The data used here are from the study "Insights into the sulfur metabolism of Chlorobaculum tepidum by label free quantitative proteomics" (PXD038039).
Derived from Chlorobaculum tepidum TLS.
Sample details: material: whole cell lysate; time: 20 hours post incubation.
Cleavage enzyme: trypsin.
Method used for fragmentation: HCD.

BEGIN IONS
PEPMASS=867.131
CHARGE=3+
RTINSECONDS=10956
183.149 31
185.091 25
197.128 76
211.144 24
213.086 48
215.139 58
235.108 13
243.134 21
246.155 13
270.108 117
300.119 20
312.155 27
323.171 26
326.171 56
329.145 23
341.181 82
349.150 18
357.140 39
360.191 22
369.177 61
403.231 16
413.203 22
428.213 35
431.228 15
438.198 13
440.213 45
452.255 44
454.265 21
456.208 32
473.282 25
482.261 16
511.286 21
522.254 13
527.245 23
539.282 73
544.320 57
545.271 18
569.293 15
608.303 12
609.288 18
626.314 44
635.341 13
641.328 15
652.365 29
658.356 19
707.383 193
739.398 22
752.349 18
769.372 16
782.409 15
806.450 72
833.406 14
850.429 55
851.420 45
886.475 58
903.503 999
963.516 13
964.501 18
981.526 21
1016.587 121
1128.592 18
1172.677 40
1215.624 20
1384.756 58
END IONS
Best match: EISPIDNVLFSPDGVIPVYANLAR (confidence 0.99)
PTMs: none
Formula: C119H187N29O36
Calculated monoisotopic mass: 2598.3694 Da
Bonds covered: 13 of 23
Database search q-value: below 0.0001
Protein's organism: Chlorobaculum tepidum
Observed mass: 2598.371 Da
Stretches of unproven order: E1-I2, S3-N7, V8-L9, P12-D13, G14-V15, N21-L22, A23-R24
Peak annotations: y8 (903.503), y6 (707.383), y9 (1016.587), int(PDG) (270.108), int(PV) (197.128), int(PIDNV) (539.282), y7 (806.450), int(PDGV) (369.177), a2 (215.139), y8-17 (886.475), y13 (1384.756), y5 (544.320), int(PID) (326.171), b8-18 (850.429), int(PD) (213.086), b8-17 (851.420), int(PIDN) (440.213), y8^2+ (452.255), y11 (1172.677), int(SPDG) (357.140), int(PI-28) (183.149), int(PIDNVL) (652.365), b3-18 (312.155), y4 (473.282), int(SP) (185.091), int(PI) (211.144), int(DNV) (329.145), int(PVY) (360.191), int(SPID) (413.203), b9 (981.526), b2 (243.134), b11 (1215.624), int(SPD) (300.119), int(PVYANL) (658.356), int(PVYAN) (545.271), b10 (1128.592), b9-17 (964.501), int(YAN) (349.150), b7-17 (752.349), b7 (769.372), int(PDGVI) (482.261), int(PVYA) (431.228), b9-18 (963.516), int(FS) (235.108), y2 (246.155)